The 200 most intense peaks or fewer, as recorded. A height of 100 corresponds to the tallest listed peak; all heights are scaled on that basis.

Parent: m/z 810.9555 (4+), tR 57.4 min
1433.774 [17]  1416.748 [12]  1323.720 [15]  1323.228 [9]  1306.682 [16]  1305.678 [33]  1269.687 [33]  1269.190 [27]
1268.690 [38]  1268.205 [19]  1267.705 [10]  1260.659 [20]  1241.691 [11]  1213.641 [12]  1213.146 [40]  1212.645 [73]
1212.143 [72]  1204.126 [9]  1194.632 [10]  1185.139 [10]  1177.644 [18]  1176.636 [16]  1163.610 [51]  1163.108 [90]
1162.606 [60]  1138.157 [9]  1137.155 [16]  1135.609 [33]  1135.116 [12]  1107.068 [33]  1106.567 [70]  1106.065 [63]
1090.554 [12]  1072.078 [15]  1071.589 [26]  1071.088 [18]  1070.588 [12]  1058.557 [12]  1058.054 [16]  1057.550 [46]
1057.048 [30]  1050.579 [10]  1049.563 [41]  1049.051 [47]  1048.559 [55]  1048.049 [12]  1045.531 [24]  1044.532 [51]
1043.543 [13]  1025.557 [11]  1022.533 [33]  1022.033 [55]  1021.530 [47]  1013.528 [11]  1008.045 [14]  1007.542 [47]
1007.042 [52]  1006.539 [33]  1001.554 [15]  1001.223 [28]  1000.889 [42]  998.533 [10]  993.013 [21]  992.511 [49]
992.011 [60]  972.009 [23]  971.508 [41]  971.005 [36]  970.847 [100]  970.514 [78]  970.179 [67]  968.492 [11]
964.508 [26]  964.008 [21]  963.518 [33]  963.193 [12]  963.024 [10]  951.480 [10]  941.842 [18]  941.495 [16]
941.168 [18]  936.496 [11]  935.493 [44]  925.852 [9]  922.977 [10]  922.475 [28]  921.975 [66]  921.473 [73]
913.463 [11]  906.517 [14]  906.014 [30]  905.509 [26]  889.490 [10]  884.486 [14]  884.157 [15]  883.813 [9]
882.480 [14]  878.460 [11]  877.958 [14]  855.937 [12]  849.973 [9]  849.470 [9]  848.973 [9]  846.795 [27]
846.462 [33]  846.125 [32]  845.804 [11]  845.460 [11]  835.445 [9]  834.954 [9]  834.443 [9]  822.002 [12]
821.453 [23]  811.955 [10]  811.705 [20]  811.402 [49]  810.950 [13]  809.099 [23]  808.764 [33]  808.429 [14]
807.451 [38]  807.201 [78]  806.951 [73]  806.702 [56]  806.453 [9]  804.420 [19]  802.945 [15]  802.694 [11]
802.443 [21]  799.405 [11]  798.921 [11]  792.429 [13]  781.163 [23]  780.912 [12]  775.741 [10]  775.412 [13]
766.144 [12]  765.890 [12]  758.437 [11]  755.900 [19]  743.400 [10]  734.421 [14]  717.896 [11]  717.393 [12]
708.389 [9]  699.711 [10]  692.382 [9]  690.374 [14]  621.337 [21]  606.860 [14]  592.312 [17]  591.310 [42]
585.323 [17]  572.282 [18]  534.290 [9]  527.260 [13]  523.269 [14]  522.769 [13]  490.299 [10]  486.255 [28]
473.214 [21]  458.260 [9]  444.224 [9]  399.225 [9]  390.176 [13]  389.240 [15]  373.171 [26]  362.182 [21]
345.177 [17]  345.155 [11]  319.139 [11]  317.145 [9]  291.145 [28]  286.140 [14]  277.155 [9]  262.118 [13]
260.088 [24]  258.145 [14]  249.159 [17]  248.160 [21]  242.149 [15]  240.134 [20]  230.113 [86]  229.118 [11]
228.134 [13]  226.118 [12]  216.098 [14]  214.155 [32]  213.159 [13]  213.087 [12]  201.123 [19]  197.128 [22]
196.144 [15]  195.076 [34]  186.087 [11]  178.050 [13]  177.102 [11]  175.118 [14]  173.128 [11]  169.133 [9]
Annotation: y(2) at 248.160, y(6) at 534.290, y(7) at 591.310, y(8) at 690.374, y(9) at 804.420, y(10) at 951.480, y(15)^2 at 792.429, y(16)^2 at 848.973, y(17)^2 at 905.509, y(18)^2 at 963.024, y(19)^2 at 1006.539, y(20)^2 at 1070.588, y(21)^2 at 1135.116, b(2) at 242.149, b(6)-NH3 at 743.400, b(19)-NH3^2 at 1137.155, b(21)-NH3^2 at 1267.705, a(2) at 214.155, parent-H2O^4 at 806.453, parent-NH3^4 at 806.702, parent^4 at 810.950, y(7) iso1 at 592.312, parent-NH3^4 iso1 at 806.951, parent-NH3^4 iso2 at 807.201, parent-NH3^4 iso3 at 807.451, y(16)^2 iso1 at 849.470, y(16)^2 iso2 at 849.973, y(17)^2 iso1 at 906.014, y(17)^2 iso2 at 906.517, y(19)^2 iso1 at 1007.042, y(19)^2 iso2 at 1007.542, y(19)^2 iso3 at 1008.045, y(20)^2 iso1 at 1071.088, y(20)^2 iso2 at 1071.589, b(21)-NH3^2 iso1 at 1268.205
Candidate: QILNKYLVEKSDLLVRYTIFNVGSGAATK (prob. 90%)
Precursor error: +0.3 ppm
Share of listed intensity explained: 18%
Bond coverage: 14 of 28
Species: Drosophila melanogaster
Neutral mass: 3239.793 Da

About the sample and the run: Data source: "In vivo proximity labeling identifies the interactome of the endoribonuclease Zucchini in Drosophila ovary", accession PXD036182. The sample was taken from Drosophila melanogaster. Sample conditions: material: ovary; extract: streptavidin-enriched biotinylated peptides. Proteolysis was carried out with trypsin. How were the spectra acquired? On Orbitrap Eclipse, using HCD.